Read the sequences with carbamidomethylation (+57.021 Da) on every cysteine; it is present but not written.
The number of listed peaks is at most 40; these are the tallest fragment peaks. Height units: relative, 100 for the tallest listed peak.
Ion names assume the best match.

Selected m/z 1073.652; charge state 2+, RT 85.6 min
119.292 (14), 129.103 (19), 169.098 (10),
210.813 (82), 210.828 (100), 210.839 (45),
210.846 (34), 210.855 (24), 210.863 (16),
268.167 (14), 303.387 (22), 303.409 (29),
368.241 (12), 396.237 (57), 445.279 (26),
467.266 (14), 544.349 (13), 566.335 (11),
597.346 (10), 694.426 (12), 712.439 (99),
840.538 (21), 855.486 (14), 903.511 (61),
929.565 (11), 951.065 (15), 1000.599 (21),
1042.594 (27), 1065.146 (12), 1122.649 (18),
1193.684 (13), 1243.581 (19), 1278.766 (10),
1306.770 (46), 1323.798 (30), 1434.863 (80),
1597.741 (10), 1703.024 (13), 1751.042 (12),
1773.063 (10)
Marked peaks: 445.279: y4+, 544.349: y5+ +V, 712.439: y7+ +PA, 840.538: y8+ +K, 396.237: b4+, 855.486: b9+, 1122.649: b12+ +PVA, 1193.684: b13+ +A, 597.346: b13++, 1306.770: b14+ +L, 1434.863: b15+ +K, 1773.063: b19+, 951.065: b20++ +Q, 1000.599: b21++ +V, 129.103: y1-H2O+, 368.241: a4+, 1065.146: prec-NH3++, 169.098: int. AP, 268.167: int. APV, 467.266: int. PAVAQ, 566.335: int. PAVAQV
Ranked matches:
#1 AAPRPPPPAPVAALKPAVAQVK	confident, 99%
Modified residues: none | Molecular formula: C100H168N28O24 | Calculated monoisotopic mass: 2145.2786 Da | Share of listed intensity explained: 48% | Backbone bonds with an ion: 11 of 21 | Source protein: Dihydrolipoyllysine-residue succinyltransferase component of 2-oxoglutarate dehydrogenase complex, mitochondrial (Dlst, Q9VGQ1) | Protein positions: 202-223 | Precursor neutral mass: 2145.289 Da

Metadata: Taxon: Drosophila melanogaster. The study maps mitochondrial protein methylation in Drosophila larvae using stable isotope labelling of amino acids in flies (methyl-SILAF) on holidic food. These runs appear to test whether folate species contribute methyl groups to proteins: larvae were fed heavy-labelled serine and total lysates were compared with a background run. Cleaved with trypsin. Peptides were fragmented with HCD.